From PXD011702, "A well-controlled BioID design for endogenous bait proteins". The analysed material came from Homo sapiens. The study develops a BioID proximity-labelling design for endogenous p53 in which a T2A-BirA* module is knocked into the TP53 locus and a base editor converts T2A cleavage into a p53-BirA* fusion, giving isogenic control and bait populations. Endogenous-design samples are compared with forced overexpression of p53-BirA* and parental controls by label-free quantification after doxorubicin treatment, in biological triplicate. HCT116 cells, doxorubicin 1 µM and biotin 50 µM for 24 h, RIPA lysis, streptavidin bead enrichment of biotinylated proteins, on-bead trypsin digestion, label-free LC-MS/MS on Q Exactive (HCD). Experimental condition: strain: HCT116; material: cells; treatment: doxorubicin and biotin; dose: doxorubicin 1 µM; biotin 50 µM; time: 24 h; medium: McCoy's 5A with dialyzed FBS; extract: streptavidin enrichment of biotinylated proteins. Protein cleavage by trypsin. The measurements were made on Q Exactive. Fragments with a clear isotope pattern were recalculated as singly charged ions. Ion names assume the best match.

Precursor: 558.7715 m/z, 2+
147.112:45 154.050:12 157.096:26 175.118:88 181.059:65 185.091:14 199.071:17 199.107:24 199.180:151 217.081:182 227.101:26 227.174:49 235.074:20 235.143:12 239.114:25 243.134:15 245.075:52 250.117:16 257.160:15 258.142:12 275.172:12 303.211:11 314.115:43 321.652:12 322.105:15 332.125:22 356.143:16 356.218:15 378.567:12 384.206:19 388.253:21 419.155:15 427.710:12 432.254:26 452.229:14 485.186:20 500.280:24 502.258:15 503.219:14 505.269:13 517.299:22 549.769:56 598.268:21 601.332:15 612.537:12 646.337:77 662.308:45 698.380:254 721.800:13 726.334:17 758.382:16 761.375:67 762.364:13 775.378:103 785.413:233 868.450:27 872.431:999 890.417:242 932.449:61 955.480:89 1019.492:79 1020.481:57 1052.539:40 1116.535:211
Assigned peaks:
175.118	y1
500.280	y4
601.332	y5
698.380	y6
785.413	y7
932.449	y8
185.091	b2
332.125	b3
419.155	b4
384.206	y7-H2O^2+
868.450	y8-CH4SO
955.480	y9-CH4SO
314.115	b3-H2O
157.096	a2
549.769	parent-H2O^2+
1116.535	parent
322.105	int. SM(ox)S
Ranking:
- PSM(ox)SPTPLDR, secure, 99%
PTMs: oxidation on M3
Precursor error: +0.3 ppm
Matched intensity: 30%
Organism: Homo sapiens
Measured neutral mass: 1115.528 Da
Residues the ladder does not order: P1-S2, P7-D9